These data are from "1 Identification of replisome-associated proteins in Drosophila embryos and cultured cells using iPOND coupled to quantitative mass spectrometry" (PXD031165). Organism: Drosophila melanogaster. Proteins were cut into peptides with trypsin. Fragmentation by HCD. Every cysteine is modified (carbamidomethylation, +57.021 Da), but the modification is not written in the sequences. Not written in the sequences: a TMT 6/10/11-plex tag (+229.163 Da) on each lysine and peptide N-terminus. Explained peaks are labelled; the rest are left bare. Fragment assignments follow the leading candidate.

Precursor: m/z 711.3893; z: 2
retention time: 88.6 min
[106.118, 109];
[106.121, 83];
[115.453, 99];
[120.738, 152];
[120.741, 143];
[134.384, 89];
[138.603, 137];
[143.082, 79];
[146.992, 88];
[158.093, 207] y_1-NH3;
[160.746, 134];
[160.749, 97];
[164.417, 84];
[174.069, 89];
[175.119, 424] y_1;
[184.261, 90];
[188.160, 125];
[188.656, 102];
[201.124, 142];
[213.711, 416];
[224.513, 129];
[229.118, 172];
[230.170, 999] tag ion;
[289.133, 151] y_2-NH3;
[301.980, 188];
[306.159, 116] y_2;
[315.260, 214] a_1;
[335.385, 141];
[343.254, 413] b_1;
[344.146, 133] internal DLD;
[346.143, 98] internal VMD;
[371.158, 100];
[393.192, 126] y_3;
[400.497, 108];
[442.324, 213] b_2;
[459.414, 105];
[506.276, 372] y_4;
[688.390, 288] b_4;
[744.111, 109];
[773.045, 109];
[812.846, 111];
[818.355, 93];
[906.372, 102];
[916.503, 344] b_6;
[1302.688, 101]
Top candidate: LVMDLDISMR
Assignment confidence: 99%
Mods: only the fixed ones; Formula: C58[13C]4H109N14[15N]O18S2; Calculated mass: 1420.7621 Da; Backbone bonds with an ion: 7 of 9; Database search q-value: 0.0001; Source protein: mitogen-activated protein kinase kinase (lic, Q9U983); Taxon: Drosophila melanogaster; Precursor neutral mass: 1420.764 Da